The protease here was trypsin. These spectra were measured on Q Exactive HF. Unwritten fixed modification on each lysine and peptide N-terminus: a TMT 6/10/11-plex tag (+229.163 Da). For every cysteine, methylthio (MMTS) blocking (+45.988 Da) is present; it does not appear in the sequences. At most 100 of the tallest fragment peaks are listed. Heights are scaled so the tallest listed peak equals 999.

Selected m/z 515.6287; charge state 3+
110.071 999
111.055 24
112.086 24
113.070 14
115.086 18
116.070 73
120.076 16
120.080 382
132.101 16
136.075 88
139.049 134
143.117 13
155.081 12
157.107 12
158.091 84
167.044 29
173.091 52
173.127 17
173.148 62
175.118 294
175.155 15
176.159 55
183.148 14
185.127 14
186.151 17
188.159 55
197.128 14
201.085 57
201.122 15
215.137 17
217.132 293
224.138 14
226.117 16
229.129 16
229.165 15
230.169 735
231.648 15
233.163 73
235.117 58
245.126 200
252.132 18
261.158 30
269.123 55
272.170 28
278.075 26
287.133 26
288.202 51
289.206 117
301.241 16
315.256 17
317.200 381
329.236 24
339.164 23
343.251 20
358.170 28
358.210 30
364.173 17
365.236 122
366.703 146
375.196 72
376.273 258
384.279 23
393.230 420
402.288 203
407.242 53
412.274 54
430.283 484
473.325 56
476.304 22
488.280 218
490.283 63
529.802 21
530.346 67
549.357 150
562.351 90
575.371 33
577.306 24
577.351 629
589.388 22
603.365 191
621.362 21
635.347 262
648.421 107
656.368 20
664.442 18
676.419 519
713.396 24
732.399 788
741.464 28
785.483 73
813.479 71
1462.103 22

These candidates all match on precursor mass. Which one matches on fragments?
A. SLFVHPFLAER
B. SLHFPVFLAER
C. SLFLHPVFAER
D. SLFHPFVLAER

Candidate A: SLFVHPFLAER.

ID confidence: almost certain, 99%
Interpreted peaks: 110.071 (imm. H), 732.399 (y6), 230.169 (cleaved tag), 577.351 (b3), 676.419 (b4), 430.283 (b2), 120.080 (imm. F), 317.200 (b1), 175.118 (y1), 217.132 (internal PF-CO), 635.347 (y5), 488.280 (y4), 402.288 (a2), 245.126 (internal PF), 549.357 (a3), 366.703 (y6++), 289.206 (a1), 648.421 (a4), 158.091 (y1-NH3), 785.483 (a5), 233.163 (internal LF-CO), 375.196 (y3), 813.479 (b5), 235.117 (internal HP), 201.085 (internal AE), 412.274 (b2-H2O), 407.242 (b5++), 173.091 (internal AE-CO), 261.158 (internal LF), 358.210 (internal PFL), 358.170 (y3-NH3), 287.133 (y2-NH3), 112.086 (imm. R-NH3), 621.362 (b9++), 185.127 (internal LA), 157.107 (y1-H2O)